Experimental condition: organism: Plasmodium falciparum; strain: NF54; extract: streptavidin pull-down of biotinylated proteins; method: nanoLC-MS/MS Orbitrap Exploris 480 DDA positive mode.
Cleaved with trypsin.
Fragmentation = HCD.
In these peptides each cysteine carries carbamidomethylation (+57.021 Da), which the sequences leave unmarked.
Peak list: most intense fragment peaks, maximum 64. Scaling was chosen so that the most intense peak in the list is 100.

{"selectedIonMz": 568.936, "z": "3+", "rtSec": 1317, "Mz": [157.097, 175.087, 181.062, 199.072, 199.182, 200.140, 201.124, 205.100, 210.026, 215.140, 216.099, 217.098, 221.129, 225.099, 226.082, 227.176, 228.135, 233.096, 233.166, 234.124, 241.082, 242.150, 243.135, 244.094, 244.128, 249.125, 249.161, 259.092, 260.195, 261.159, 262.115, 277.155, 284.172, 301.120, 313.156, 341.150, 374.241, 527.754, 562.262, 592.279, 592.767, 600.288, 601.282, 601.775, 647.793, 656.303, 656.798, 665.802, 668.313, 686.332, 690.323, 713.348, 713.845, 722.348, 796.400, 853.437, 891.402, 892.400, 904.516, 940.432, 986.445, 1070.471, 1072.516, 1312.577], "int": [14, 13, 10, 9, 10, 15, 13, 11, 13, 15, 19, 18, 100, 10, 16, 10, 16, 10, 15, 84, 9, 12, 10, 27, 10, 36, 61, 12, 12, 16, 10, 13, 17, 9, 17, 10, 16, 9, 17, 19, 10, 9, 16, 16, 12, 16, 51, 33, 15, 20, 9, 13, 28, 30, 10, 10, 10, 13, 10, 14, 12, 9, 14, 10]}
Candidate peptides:
1. NFIEEEEKECLHK - 0.99
Elemental formula: C73H113N19O26S; Bond coverage: 6 of 12; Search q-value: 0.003; Order not fixed by the main ion series: N1-F2, E6-K8, E9-L11, H12-K13
Annotation: a2 = 234.124, b2 = 262.115, y2 = 284.172, y8-H2O++ = 527.754, y9-H2O++ = 592.279, y9-NH3++ = 592.767, y9++ = 601.282, y10-H2O++ = 656.798, y10++ = 665.802, y5-H2O = 668.313, y5 = 686.332, y11-H2O++ = 713.348, y11++ = 722.348, y8 = 1072.516, y10-H2O = 1312.577